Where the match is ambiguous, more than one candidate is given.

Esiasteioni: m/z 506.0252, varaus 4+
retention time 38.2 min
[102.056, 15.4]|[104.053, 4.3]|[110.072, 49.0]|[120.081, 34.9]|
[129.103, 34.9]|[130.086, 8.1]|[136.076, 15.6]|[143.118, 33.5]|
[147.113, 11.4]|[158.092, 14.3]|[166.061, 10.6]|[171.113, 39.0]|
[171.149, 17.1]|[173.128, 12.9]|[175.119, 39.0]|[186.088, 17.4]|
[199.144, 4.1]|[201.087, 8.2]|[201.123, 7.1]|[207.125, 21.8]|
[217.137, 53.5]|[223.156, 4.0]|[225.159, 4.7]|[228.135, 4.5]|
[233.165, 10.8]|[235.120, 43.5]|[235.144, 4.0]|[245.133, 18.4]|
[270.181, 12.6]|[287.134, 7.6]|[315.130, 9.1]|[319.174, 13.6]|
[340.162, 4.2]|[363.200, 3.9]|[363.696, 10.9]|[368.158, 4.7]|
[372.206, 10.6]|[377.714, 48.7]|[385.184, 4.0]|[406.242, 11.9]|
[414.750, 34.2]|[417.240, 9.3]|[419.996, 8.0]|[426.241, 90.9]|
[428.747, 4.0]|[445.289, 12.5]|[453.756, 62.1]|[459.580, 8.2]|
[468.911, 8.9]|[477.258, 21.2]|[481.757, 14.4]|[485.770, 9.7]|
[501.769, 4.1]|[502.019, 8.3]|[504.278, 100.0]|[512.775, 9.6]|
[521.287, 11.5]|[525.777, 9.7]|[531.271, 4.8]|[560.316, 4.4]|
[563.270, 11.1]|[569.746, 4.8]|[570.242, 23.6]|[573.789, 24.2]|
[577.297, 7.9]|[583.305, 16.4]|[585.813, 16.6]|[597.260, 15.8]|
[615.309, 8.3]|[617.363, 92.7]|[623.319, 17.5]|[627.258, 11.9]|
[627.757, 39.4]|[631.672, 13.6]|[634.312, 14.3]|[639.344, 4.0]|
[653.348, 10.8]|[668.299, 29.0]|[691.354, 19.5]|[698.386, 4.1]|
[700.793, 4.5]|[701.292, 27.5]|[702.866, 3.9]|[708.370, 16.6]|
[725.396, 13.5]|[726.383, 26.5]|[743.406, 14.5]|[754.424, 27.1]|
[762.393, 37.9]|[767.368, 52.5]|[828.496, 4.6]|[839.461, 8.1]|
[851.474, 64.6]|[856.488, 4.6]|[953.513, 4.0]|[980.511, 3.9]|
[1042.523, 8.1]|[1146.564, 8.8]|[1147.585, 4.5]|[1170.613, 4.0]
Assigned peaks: 175.119 is y1; 417.240 is y3; 504.278 is y4; 617.363 is y5; 754.424 is y6; 377.714 is y6^2+; 851.474 is y7; 426.241 is y7^2+; 980.511 is y8; 583.305 is y10^2+; 631.672 is y16^3+; 743.406 is b6; 372.206 is b6^2+; 856.488 is b7; 428.747 is b7^2+; 485.770 is b8^2+; 521.287 is b9^2+; 1170.613 is b10; 585.813 is b10^2+; 702.866 is b12^2+; 468.911 is b12^3+; 158.092 is y1-NH3; 287.134 is y2-NH3; 481.757 is y8-H2O^2+; 1147.585 is y10-H2O; 225.159 is b2-NH3; 639.344 is b5-NH3; 725.396 is b6-H2O; 726.383 is b6-NH3; 363.200 is b6-H2O^2+; 363.696 is b6-NH3^2+; 839.461 is b7-NH3; 953.513 is b8-NH3; 477.258 is b8-NH3^2+; 512.775 is b9-NH3^2+; 577.297 is b10-NH3^2+; 828.496 is a7; 501.769 is parent-NH3^4+; 173.128 is internal SI-CO; 186.088 is internal NA; 201.087 is internal AE; 201.123 is internal SI; 207.125 is internal PH-CO; 228.135 is internal IN; 235.120 is internal PH; 315.130 is internal NAE; 102.056 is imm(E); 110.072 is imm(H); 502.019 is parent-NH3^4+ iso1
Interpretation: KLREESINAEPHISIER
Chance of being right: 0.99
PTMs: none | Theoretical neutral mass: 2020.0702 Da | Share of listed intensity explained: 52% | Measured neutral mass: 2020.072 Da | Residues the ladder does not order: L2-S6, I15-E16

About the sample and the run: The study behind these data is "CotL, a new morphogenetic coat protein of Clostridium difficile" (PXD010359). Taxon: Clostridioides difficile 630. Conditions of this sample: strain: 630; material: spores; extract: total spore proteins, urea 8 M. Proteins were cut into peptides with trypsin. The fragmentation method was HCD, and the measurements were made on Q Exactive HF.